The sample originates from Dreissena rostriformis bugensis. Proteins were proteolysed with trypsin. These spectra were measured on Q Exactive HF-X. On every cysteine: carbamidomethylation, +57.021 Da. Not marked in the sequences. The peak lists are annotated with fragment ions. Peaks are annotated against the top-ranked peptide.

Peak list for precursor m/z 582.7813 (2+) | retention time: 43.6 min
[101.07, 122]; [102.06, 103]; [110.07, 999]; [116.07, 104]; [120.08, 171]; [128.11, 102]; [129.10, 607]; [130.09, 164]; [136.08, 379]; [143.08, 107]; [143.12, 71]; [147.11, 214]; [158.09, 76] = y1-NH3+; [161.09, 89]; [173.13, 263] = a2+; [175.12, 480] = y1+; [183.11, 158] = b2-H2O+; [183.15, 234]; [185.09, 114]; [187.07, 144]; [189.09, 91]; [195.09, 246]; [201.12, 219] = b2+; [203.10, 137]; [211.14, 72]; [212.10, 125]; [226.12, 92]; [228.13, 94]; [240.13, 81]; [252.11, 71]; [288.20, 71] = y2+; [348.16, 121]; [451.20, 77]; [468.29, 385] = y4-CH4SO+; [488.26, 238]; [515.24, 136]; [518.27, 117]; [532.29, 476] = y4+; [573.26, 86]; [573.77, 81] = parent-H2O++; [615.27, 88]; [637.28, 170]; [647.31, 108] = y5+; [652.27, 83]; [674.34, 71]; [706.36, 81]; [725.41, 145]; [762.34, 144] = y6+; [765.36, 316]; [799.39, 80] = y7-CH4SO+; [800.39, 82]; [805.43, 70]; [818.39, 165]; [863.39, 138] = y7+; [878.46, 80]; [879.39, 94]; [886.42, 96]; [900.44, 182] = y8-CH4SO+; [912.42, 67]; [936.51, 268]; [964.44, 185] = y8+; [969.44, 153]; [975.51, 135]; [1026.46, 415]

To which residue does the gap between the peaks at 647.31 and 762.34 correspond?
Delta = 115.03; match: aspartate (D) (residue mass 115.03).

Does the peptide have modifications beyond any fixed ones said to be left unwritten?
Yes, the peptide bears oxidation on M8.

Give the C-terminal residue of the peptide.
Arginine, written R.

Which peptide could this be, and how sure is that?
VTTTDDPM(ox)IR
Probability correct: 0.99

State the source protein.
Eukaryotic translation initiation factor 3 subunit D (DPMN_041389, A0A9D4CZB3, Dreissena polymorpha), residues 232 to 241; it is shared, with other genes numbering 1.

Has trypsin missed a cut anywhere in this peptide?
No.

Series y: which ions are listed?
y1, y2, y4, y5, y6, y7 and y8.